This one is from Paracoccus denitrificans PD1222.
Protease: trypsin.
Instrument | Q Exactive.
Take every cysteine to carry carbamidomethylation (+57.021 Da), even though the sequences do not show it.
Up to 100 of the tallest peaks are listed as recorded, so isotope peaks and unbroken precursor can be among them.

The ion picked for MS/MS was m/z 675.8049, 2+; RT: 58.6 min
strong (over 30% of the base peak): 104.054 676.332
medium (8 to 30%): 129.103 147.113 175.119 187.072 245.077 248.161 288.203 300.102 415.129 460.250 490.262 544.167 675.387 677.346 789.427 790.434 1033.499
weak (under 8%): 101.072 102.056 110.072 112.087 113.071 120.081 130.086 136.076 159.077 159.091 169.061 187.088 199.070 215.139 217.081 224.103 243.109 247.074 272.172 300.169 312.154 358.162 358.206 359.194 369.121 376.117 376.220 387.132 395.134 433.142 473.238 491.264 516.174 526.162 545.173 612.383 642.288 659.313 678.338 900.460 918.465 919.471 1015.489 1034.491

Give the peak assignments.
* 101.072 = imm. Q
* 102.056 = a(1)+
* 104.054 = imm. M
* 129.103 = y(1)-H2O+
* 130.086 = y(1)-NH3+
* 147.113 = y(1)+
* 159.077 = a(2)+
* 159.091 = imm. W
* 169.061 = b(2)-H2O+
* 187.072 = b(2)+
* 217.081 = internal DE-CO
* 243.109 = internal NQ
* 245.077 = internal DE
* 247.074 = internal MD
* 248.161 = y(2)+
* 300.102 = b(3)-H2O+
* 300.169 = internal LW
* 358.162 = internal DEL
* 358.206 = y(3)-H2O+
* 359.194 = y(3)-NH3+
* 376.117 = internal MDE
* 376.220 = y(3)+
* 415.129 = b(4)-H2O+
* 433.142 = b(4)+
* 473.238 = y(4)-NH3+
* 490.262 = y(4)+
* 491.264 = y(4)+ isotope
* 544.167 = b(5)-H2O+
* 545.173 = b(5)-H2O+ isotope
* 659.313 = y(5)-NH3+
* 789.427 = y(6)+
* 790.434 = y(6)+ isotope
* 900.460 = y(7)-H2O+
* 918.465 = y(7)+
* 919.471 = y(7)+ isotope
* 1015.489 = y(8)-H2O+
* 1033.499 = y(8)+

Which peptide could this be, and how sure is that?
#1 EGMDELWNQTK	confident

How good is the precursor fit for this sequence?
A theoretical m/z of 675.8034 puts the error at +2.3 ppm.

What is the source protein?
Aspartate-semialdehyde dehydrogenase (asd, A1B5R5), residues 165 to 175.

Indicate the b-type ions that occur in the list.
b2 and b4.

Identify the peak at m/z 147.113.
The annotation at m/z 147.113 is y(1)+, which stands for the last residue (K), charge 1+.